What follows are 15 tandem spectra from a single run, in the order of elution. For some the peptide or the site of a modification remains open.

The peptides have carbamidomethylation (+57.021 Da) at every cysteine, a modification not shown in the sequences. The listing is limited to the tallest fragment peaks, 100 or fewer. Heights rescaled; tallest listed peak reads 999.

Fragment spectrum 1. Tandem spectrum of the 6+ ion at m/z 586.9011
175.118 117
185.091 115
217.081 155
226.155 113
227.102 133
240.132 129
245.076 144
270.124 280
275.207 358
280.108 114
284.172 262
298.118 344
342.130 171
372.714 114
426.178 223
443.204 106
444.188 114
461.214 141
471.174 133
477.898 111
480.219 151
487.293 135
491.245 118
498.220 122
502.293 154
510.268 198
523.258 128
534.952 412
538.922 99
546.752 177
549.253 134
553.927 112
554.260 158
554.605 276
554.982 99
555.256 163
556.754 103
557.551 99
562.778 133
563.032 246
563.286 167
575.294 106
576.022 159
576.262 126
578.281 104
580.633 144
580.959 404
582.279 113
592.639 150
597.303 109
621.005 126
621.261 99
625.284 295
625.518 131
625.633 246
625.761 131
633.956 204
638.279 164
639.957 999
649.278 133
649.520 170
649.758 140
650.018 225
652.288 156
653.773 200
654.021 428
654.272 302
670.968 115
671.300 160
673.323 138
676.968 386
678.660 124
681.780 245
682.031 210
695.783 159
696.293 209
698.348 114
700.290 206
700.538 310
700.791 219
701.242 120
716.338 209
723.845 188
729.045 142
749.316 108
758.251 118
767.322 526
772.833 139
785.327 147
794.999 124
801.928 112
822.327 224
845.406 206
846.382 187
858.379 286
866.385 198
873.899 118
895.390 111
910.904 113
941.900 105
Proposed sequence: QWECDGENDCHDHSDEAPKNPHCTSPEHK
Reliability: 0.90
Alternatives: none close
Interpreted peaks: y2 at 284.172, b2-NH3 at 298.118, b3-H2O at 426.178, b3 at 444.188, y12+++ at 477.898, y8++ at 498.220, y4 at 510.268, y9++ at 546.752, y5 at 597.303, y6 at 698.348, b5-H2O at 701.242, y12++ at 716.338, b6-H2O at 758.251, y20+++ at 794.999, y7 at 858.379, y15++ at 873.899

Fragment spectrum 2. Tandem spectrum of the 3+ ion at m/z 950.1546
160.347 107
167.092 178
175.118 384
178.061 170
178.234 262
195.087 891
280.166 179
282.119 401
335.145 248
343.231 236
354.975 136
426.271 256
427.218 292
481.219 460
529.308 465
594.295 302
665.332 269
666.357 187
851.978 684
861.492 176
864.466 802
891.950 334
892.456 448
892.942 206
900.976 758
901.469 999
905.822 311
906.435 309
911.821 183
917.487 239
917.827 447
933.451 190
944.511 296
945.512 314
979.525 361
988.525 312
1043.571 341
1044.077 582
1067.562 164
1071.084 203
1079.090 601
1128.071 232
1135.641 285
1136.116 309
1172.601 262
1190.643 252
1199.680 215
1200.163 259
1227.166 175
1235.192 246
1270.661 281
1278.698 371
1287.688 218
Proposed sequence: GHSAQIAKPIRPGQHPAAS[+79.9663]PTHPGTVR
Reliability: 0.90
Alternatives: none close
Interpreted peaks: a2 at 167.092, y1 at 175.118, b2 at 195.087, b3 at 282.119, b4-H2O at 335.145, b5 at 481.219, y5 at 529.308, b6 at 594.295, b7 at 665.332, y6 at 666.357, y8 at 864.466, b18-NH3++ at 900.976, prec-H3PO4+++ at 917.487, prec-H3PO4+++ isotope at 917.827, y19-H3PO4++ at 979.525, y20-H3PO4++ at 1043.571, y20-H3PO4++ isotope at 1044.077, y21-H3PO4++ at 1079.090, y21++ at 1128.071, y22-H3PO4++ at 1135.641, y12-H3PO4 at 1172.601, y24-H3PO4++ at 1235.192, y25-H3PO4++ at 1278.698

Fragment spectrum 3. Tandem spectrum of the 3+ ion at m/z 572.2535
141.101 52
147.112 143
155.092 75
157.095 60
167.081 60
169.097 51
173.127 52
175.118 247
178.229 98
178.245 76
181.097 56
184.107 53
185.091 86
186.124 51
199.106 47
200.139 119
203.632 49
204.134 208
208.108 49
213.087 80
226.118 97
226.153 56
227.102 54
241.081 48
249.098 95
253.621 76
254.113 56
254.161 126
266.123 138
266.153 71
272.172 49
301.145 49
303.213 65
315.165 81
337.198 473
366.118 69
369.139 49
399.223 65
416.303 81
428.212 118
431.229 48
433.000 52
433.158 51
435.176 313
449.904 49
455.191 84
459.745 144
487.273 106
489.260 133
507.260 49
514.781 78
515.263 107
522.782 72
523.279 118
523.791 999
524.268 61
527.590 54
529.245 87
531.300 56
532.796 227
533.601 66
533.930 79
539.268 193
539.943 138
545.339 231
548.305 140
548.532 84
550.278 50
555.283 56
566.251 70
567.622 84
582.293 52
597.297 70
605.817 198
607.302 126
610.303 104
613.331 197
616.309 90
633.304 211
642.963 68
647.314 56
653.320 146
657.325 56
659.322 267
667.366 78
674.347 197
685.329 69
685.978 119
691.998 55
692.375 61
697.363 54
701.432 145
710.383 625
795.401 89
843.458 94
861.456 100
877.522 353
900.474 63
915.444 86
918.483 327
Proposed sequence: QTSSS[+79.9663]PEGCGVEIKR
Reliability: 0.75
Alternatives: QTS[+79.9663]SSPEGCGVEIKR 0.15; QTSS[+79.9663]SPEGCGVEIKR 0.10
These differ only in where the modification sits.
Interpreted peaks, assuming the first: y1 at 175.118, y3-NH3++ at 200.139, b2-NH3 at 213.087, y2 at 303.213, y3 at 416.303, y7++ at 431.229, y8++ at 459.745, y9-H2O++ at 515.263, y9++ at 524.268, y4 at 545.339, prec-H2O+++ at 566.251, y11-H3PO4++ at 607.302, y6 at 701.432, y7-H2O at 843.458, y7 at 861.456, y8-H2O at 900.474, y8 at 918.483

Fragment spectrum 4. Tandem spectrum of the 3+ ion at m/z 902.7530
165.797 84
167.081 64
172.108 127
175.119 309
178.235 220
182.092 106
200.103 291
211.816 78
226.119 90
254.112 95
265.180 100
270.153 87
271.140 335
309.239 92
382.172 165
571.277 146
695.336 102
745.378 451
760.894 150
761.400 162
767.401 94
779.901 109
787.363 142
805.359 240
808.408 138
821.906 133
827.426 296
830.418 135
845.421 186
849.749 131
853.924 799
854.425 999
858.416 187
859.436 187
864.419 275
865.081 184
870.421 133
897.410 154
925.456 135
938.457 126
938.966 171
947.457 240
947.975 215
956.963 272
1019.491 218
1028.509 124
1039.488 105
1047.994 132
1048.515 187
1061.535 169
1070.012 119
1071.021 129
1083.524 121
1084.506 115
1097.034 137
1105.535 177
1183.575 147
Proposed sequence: QAAQATGSPHTS[+79.9663]PTHGGGRPMPMPVR
Reliability: 0.85
Alternatives: none close
Interpreted peaks: a2 at 172.108, y1 at 175.119, b2-H2O at 182.092, b2 at 200.103, b3-NH3 at 254.112, b3 at 271.140, b4-NH3 at 382.172, y14++ at 745.378, y7 at 827.426, y16-H3PO4++ at 830.418, y20-H3PO4++ at 1019.491, y21-H3PO4++ at 1070.012, y22-H3PO4++ at 1105.535

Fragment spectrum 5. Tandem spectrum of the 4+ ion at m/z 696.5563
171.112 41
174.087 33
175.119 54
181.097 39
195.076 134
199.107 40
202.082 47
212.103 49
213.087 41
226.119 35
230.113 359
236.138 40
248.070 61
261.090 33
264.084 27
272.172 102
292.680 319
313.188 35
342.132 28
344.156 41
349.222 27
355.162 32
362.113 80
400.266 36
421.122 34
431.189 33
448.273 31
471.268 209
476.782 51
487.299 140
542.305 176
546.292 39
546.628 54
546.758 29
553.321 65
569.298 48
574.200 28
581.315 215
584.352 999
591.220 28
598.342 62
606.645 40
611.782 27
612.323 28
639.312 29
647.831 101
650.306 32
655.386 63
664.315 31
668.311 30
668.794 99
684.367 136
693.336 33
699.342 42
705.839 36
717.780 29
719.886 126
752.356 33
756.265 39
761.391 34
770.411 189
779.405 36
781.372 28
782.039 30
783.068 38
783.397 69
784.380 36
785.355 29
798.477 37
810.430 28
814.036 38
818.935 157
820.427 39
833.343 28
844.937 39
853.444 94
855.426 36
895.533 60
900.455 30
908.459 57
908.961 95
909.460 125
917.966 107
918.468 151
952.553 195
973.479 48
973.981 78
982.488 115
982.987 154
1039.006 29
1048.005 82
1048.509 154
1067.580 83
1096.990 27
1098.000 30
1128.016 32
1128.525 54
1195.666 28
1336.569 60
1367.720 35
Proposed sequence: TQNSCMEES[+79.9663]PTAGDKDGPTLPSKPR
Reliability: 0.99
Alternatives: none close
Interpreted peaks: int. PT-CO at 171.112, int. NS-CO at 174.087, y1 at 175.119, int. PT-H2O at 181.097, int. PT at 199.107, int. NS at 202.082, b2-H2O at 212.103, b2-NH3 at 213.087, b2 at 230.113, int. SC at 248.070, int. ME at 261.090, y2 at 272.172, y5++ at 292.680, int. PSK at 313.188, b3 at 344.156, y6++ at 349.222, int. NSC at 362.113, y3 at 400.266, int. CME at 421.122, b4 at 431.189, y8++ at 448.273, y9++ at 476.782, y4 at 487.299, y16+++ at 546.292, y16+++ isotope at 546.628, y5 at 584.352, b5 at 591.220, y11++ at 598.342, y13++ at 684.367, y14++ at 719.886, y15++ at 770.411, y7 at 798.477, y16-NH3++ at 810.430, y16++ at 818.935, y17-H3PO4++ at 853.444, y8 at 895.533, y18-H3PO4++ at 917.966, y18-H3PO4++ isotope at 918.468, y9 at 952.553, y19-H3PO4++ at 982.488, y19-H3PO4++ isotope at 982.987, y20-H3PO4++ at 1048.005, y20-H3PO4++ isotope at 1048.509, y10 at 1067.580, y20++ at 1096.990, y21-H3PO4++ at 1128.016, y21-H3PO4++ isotope at 1128.525, y11 at 1195.666, y13 at 1367.720

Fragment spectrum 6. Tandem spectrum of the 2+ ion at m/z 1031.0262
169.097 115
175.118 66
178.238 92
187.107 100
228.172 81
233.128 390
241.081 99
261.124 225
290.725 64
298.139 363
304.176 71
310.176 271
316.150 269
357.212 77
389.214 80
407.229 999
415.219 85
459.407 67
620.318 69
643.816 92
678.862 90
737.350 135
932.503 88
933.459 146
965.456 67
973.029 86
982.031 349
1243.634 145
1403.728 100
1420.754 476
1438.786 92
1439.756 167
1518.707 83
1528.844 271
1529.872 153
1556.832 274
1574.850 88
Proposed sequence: VSEVKPTYRNS[+79.9663]ITVPYK
Reliability: 0.60
Alternatives: VSEVKPT[+79.9663]YRNSITVPYK 0.30; VSEVKPTYRNSIT[+79.9663]VPYK 0.10
These differ only in where the modification sits.
Interpreted peaks, assuming the first: b2-H2O at 169.097, b2 at 187.107, int. VK at 228.172, int. PY-CO at 233.128, int. PY at 261.124, b3-H2O at 298.139, y2 at 310.176, b3 at 316.150, int. EVK at 357.212, y3 at 407.229, b4 at 415.219, b12-H3PO4++ at 678.862, y16-H3PO4++ at 932.503, prec-H3PO4++ at 982.031, b11-H3PO4 at 1243.634, y12-H3PO4 at 1420.754, b14-H3PO4 at 1556.832

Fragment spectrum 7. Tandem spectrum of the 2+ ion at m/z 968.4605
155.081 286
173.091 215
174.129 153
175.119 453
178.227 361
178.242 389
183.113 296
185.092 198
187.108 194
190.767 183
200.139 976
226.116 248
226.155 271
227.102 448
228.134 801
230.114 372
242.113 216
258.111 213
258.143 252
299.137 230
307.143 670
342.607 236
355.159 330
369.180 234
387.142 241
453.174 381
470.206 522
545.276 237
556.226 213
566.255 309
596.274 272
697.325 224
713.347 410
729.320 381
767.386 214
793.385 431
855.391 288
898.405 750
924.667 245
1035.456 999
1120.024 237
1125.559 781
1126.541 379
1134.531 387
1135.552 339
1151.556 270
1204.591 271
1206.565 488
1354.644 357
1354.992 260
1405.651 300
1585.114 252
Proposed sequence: NLDSTTVAVHGEEIYCK
Reliability: 0.90
Alternatives: none close
Interpreted peaks: a2 at 200.139, b2 at 228.134, y2 at 307.143, y3-NH3 at 453.174, y3 at 470.206, b7-H2O at 713.347, y7 at 898.405, y8 at 1035.456, y9 at 1134.531, b12-H2O at 1206.565

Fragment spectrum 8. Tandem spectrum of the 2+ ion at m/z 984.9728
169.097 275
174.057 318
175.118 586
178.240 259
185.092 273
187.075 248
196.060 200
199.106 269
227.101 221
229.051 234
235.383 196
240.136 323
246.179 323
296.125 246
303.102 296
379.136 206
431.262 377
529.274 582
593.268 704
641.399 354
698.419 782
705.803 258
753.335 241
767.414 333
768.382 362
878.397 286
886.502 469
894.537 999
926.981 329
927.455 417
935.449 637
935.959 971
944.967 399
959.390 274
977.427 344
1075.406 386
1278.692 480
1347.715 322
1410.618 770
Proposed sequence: LTHGDS[+79.9663]PSEAPVGPLGQVK
Reliability: 0.65
Alternatives: LT[+79.9663]HGDSPSEAPVGPLGQVK 0.25
These differ only in where the modification sits.
Interpreted peaks, assuming the first: y2 at 246.179, y4 at 431.262, b6-H3PO4 at 593.268, y6 at 641.399, y7 at 698.419, y9 at 894.537, b10-H3PO4 at 977.427, b10 at 1075.406, y13 at 1278.692, y14-H3PO4 at 1347.715

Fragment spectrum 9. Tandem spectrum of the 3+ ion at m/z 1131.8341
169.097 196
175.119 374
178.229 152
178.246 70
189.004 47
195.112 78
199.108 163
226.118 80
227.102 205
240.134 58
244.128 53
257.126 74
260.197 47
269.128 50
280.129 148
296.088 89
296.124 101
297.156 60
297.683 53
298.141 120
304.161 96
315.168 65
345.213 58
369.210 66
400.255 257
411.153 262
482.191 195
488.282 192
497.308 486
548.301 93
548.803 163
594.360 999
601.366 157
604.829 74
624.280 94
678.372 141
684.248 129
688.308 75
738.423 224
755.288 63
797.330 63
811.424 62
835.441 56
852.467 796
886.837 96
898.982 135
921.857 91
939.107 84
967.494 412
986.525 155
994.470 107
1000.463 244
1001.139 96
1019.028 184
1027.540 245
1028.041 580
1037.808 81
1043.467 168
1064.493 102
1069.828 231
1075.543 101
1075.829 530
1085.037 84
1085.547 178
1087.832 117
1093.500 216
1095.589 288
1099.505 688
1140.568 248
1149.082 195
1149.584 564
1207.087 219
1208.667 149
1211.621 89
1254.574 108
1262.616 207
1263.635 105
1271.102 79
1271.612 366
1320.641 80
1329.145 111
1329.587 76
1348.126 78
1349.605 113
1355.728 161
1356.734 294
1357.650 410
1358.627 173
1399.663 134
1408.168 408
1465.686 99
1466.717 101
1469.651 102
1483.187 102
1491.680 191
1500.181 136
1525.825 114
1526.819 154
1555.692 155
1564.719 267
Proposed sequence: APES[+79.9663]DTGDEDQDQERDAVFLKDNHLAIER
Reliability: 0.70
Alternatives: APESDT[+79.9663]GDEDQDQERDAVFLKDNHLAIER 0.25
These differ only in where the modification sits.
Interpreted peaks, assuming the first: b2 at 169.097, y1 at 175.119, b3-H2O at 280.129, b3 at 298.141, y2 at 304.161, b5-H3PO4 at 482.191, y4 at 488.282, y9++ at 548.301, y5 at 601.366, y11++ at 678.372, y6 at 738.423, b8-H3PO4 at 755.288, y7-NH3 at 835.441, y7 at 852.467, y15++ at 898.982, y8 at 967.494, y17-NH3++ at 1019.028, y17++ at 1027.540, y17++ isotope at 1028.041, y9 at 1095.589, y19-NH3++ at 1140.568, y19++ at 1149.082, y10 at 1208.667, y21-NH3++ at 1262.616, y21++ at 1271.102, y23-H2O++ at 1348.126, y11 at 1355.728, y13 at 1525.825, y13 isotope at 1526.819

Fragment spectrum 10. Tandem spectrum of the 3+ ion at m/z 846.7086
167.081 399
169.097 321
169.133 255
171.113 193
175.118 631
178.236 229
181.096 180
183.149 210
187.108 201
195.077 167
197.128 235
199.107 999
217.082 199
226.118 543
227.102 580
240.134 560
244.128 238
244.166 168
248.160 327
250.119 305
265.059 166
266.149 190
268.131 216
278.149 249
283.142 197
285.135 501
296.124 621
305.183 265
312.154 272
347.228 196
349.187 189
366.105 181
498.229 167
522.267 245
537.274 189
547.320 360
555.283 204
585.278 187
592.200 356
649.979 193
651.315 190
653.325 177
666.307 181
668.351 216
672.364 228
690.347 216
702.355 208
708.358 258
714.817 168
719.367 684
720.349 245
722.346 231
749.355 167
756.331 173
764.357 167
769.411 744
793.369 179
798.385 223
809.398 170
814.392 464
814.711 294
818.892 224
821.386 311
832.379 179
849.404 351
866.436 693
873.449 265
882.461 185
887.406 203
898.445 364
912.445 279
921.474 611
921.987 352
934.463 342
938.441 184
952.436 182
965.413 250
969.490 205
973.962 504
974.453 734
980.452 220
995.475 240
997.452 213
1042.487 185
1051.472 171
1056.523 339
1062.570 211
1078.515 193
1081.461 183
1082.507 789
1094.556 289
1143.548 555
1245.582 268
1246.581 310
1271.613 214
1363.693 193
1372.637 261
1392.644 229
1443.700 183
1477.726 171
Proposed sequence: TPS[+79.9663]PEPVDKDFYSEFGDKNTGK
Reliability: 0.90
Alternatives: T[+79.9663]PSPEPVDKDFYSEFGDKNTGK 0.05
These differ only in where the modification sits.
Interpreted peaks, assuming the first: a2 at 171.113, b2-H2O at 181.096, y2-NH3 at 187.108, b2 at 199.107, b3-H3PO4 at 268.131, y3 at 305.183, int. PVD at 312.154, b3 at 366.105, y5 at 547.320, b5 at 592.200, b7-H3PO4 at 690.347, y7 at 719.367, y8-NH3 at 849.404, y8 at 866.436, y17++ at 973.962, y9 at 995.475, y10 at 1082.507, y11 at 1245.582, y11 isotope at 1246.581, y12 at 1392.644

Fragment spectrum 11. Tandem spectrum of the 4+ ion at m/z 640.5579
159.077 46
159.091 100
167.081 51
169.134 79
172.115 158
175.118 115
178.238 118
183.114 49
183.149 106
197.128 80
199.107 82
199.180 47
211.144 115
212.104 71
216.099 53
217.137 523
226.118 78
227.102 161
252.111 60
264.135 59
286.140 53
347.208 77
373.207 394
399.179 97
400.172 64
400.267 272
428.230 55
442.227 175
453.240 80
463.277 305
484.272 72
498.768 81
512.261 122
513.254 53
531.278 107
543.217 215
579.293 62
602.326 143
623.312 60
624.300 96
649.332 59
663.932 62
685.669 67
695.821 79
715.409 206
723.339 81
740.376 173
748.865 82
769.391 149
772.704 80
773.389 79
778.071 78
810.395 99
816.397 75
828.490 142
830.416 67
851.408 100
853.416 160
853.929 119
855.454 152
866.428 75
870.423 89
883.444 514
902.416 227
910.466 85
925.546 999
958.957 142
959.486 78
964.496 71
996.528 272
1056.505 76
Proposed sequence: MLFNHIGDGALPRS[+79.9663]DPNLSAPEK
Reliability: 0.90
Alternatives: none close
Interpreted peaks: a2 at 217.137, int. IGD at 286.140, y3 at 373.207, int. FNH at 399.179, y8++ at 428.230, int. LFNH at 512.261, y5 at 531.278, y12++ at 695.821, y20+++ at 723.339, y15++ at 816.397, y17-H3PO4++ at 853.416, y8 at 855.454, y17++ at 902.416, y18++ at 958.957, b10 at 1056.505

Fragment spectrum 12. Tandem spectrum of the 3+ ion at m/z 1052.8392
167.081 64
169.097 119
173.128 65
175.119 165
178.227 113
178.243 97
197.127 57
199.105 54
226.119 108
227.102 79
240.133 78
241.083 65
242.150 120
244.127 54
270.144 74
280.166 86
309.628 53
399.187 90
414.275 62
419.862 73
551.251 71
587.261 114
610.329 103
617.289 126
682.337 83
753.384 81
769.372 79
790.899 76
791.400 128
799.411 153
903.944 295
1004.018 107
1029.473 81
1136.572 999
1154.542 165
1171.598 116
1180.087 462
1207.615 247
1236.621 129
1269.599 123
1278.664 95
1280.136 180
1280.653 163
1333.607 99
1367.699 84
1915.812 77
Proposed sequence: TVS[+79.9663]ETSLSPAPSLPEAAQRPEEPVPEAMR
Reliability: 0.50
Alternatives: T[+79.9663]VSETSLSPAPSLPEAAQRPEEPVPEAMR 0.25; TVSET[+79.9663]SLSPAPSLPEAAQRPEEPVPEAMR 0.10
These differ only in where the modification sits.
Interpreted peaks, assuming the first: int. PA at 169.097, a2 at 173.128, y1 at 175.119, int. PV at 197.127, int. PE at 227.102, b3-H3PO4 at 270.144, b4-H3PO4 at 399.187, b6-H3PO4 at 587.261, y14++ at 790.899, y14++ isotope at 791.400, y7 at 799.411, y16++ at 903.944, y18++ at 1004.018, y21++ at 1136.572, y10 at 1154.542, y22-NH3++ at 1171.598, y22++ at 1180.087, y23++ at 1236.621, y24++ at 1280.136

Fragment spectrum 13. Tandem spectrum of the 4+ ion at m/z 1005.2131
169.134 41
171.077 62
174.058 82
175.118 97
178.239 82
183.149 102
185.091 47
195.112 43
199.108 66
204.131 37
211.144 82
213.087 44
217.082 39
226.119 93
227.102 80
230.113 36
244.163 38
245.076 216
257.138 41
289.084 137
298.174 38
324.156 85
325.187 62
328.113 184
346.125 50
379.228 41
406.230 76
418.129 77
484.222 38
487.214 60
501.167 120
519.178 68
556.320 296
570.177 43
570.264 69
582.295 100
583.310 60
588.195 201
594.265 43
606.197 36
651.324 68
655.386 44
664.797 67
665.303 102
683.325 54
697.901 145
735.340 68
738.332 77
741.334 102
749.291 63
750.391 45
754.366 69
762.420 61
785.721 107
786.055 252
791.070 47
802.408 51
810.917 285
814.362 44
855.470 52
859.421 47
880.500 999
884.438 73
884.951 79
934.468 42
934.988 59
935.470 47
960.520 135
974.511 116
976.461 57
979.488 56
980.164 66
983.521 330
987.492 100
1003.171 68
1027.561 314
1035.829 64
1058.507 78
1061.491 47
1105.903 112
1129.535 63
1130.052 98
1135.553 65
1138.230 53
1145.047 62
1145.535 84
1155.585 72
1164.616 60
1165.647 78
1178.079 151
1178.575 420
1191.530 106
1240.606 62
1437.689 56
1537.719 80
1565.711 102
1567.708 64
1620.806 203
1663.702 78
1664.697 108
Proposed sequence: [+42.0106]-MDETSPLVS[+79.9663]PERAQPPEYTFPSGSGAHFPQVPGGAVR
Reliability: 0.50
Alternatives: [+42.0106]-MDETS[+79.9663]PLVSPERAQPPEYTFPSGSGAHFPQVPGGAVR 0.35
These differ only in where the modification sits.
Interpreted peaks, assuming the first: b1 at 174.058, y1 at 175.118, b2 at 289.084, int. SPL at 298.174, int. PPE at 324.156, int. PQV at 325.187, int. DET-H2O at 328.113, int. DET at 346.125, b3 at 418.129, b4-H2O at 501.167, b4 at 519.178, y6 at 556.320, int. PERAQ at 582.295, b5-H2O at 588.195, b5 at 606.197, y7 at 655.386, y23+++ at 785.721, y23+++ isotope at 786.055, y17-NH3++ at 802.408, y17++ at 810.917, y9 at 880.500, y18++ at 884.438, y19++ at 934.988, y28+++ at 979.488, y10 at 1027.561, y22++ at 1129.535, y32+++ at 1138.230, y11 at 1164.616, y23++ at 1178.079, b13-H3PO4 at 1437.689, b14-H3PO4 at 1565.711, y17 at 1620.806, b14 at 1663.702, b14 isotope at 1664.697

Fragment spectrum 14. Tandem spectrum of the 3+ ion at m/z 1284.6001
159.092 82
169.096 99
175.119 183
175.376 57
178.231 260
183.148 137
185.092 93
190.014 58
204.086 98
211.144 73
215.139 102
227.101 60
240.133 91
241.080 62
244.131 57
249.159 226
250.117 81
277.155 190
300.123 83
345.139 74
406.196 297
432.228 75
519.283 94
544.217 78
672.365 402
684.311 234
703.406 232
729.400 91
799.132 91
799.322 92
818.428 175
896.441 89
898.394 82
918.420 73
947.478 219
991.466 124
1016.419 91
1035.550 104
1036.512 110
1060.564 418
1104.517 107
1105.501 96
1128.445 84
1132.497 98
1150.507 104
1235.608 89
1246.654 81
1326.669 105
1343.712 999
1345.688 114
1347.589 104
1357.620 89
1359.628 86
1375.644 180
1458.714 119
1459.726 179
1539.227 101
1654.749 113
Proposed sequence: YLELPPRPS[+79.9663]PESSESDWETLDPSVLEDASLKER
Reliability: 0.85
Alternatives: none close
Interpreted peaks: imm. W at 159.092, y1 at 175.119, int. LP-CO at 183.148, int. PS at 185.092, int. LP at 211.144, int. TL at 215.139, int. PE at 227.101, a2 at 249.159, b2 at 277.155, b3 at 406.196, b4 at 519.283, y12++ at 672.365, y6 at 703.406, y7 at 818.428, y8 at 947.478, b9-H3PO4 at 1035.550, y9 at 1060.564, y11 at 1246.654, y12-NH3 at 1326.669, y12 at 1343.712, b11 at 1359.628

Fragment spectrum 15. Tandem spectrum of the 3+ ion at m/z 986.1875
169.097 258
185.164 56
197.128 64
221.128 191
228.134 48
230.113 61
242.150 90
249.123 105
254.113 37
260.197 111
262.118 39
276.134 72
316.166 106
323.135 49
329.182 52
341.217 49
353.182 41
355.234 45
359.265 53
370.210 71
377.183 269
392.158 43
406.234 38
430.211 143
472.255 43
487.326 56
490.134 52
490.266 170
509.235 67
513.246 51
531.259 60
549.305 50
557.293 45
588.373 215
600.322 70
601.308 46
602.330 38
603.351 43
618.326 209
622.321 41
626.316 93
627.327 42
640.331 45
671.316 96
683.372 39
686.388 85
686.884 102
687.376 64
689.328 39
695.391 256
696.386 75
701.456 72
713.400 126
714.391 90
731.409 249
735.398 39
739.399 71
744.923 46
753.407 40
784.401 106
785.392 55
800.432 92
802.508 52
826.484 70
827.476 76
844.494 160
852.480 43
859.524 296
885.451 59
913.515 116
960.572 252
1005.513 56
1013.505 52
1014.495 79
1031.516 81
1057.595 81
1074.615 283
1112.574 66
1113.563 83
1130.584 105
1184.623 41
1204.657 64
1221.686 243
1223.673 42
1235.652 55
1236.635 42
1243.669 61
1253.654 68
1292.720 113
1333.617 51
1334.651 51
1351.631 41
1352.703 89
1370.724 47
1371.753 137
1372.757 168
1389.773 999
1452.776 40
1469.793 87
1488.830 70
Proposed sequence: TFQLQLLSPS[+79.9663]SSVVPAFNTGTITQVIK
Reliability: 0.45
Alternatives: TFQLQLLS[+79.9663]PSSSVVPAFNTGTITQVIK 0.35; TFQLQLLSPSS[+79.9663]SVVPAFNTGTITQVIK 0.10; TFQLQLLSPSSS[+79.9663]VVPAFNTGTITQVIK 0.05
These differ only in where the modification sits.
Interpreted peaks, assuming the first: int. PA at 169.097, int. VP at 197.128, a2 at 221.128, int. QV at 228.134, int. TQ at 230.113, int. QL at 242.150, b2 at 249.123, y2 at 260.197, int. FN at 262.118, int. FQ at 276.134, int. PAF at 316.166, int. TQV at 329.182, int. QVI at 341.217, int. LQL at 355.234, y3 at 359.265, int. QLQ at 370.210, b3 at 377.183, int. PAFN at 430.211, b4-H2O at 472.255, y4 at 487.326, b4 at 490.266, int. PAFNT at 531.259, y5 at 588.373, b5 at 618.326, y13-H2O++ at 686.388, y13-NH3++ at 686.884, y13++ at 695.391, y6 at 701.456, b6-H2O at 713.400, b6 at 731.409, y14++ at 744.923, y7 at 802.508, b7-H2O at 826.484, b7 at 844.494, y8 at 859.524, b8-H2O at 913.515, y9 at 960.572, y10-NH3 at 1057.595, y10 at 1074.615, b11-H3PO4 at 1184.623, y11-NH3 at 1204.657, y11 at 1221.686, y12 at 1292.720, b12-H2O at 1351.631, b13-H3PO4 at 1370.724, y13-H2O at 1371.753, y13-NH3 at 1372.757, y13 at 1389.773, b14-H3PO4 at 1469.793, y14 at 1488.830

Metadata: The sample was obtained from Mus musculus. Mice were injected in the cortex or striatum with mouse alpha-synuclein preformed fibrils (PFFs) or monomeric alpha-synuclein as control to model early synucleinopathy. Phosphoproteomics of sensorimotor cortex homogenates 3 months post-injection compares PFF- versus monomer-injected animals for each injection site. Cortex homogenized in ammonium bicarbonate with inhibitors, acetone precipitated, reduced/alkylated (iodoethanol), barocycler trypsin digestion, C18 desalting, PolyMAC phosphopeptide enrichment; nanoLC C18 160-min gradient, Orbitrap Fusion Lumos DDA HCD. Recorded for this sample: strain: C57; material: sensorimotor cortex homogenate; treatment: alpha-synuclein preformed fibrils; time: 3 months post-injection; extract: phosphopeptide enrichment (PolyMAC). Protease for the digest: trypsin. Acquisition details: instrument Orbitrap Fusion Lumos, fragmentation HCD.